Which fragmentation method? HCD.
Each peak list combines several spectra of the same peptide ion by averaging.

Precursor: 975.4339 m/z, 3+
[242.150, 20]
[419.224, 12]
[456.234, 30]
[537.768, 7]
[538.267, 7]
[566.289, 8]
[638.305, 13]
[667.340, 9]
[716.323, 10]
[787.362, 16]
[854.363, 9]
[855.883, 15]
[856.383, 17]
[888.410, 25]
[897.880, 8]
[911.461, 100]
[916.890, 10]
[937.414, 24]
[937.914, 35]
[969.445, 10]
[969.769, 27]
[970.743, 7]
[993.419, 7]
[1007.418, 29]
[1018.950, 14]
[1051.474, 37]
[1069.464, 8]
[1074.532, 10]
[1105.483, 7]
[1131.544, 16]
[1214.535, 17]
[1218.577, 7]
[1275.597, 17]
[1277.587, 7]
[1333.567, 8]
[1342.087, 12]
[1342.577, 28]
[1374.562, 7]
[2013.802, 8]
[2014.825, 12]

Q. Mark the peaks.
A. y5 (419.224) | y6 +F (566.289) | y7 +T (667.340) | y9 +PF (911.461) | y9++ (456.234) | y10 +Y (1074.532) | y10++ (537.768) | y11 +G (1131.544) | y12 +S (1218.577) | y13 +G (1275.597) | y13++ (638.305) | y16++ +C(+57.02)FQ (855.883) | y17++ +Y (937.414) | y18++ +Y (1018.950) | y19++ +T (1069.464) | y24++ (1342.087) | b2 +LQ (242.150) | b6 (716.323) | b7 +A (787.362) | b8 +T (888.410) | b9 +Y (1051.474) | b10 +Y (1214.535) | b11 +C(+57.02) (1374.562) | y24-NH3++ (1333.567) | prec-NH3+++ (969.769) | y10++ iso1 (538.267) | y16++ iso1 (856.383) | y17++ iso1 (937.914) | y24++ iso1 (1342.577)

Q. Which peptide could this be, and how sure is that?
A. LQPDDFATYYC(+57.02)FQGSGYPFTFGGGTK
Reliability: 99%

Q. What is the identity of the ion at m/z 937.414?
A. That peak, m/z 937.414, is y17++: the last 17 residues (YCFQGSGYPFTFGGGTK), charge 2+.

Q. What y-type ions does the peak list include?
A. y5, y6, y7, y9, y10, y11, y12, y13, y16, y17, y18, y19 and y24.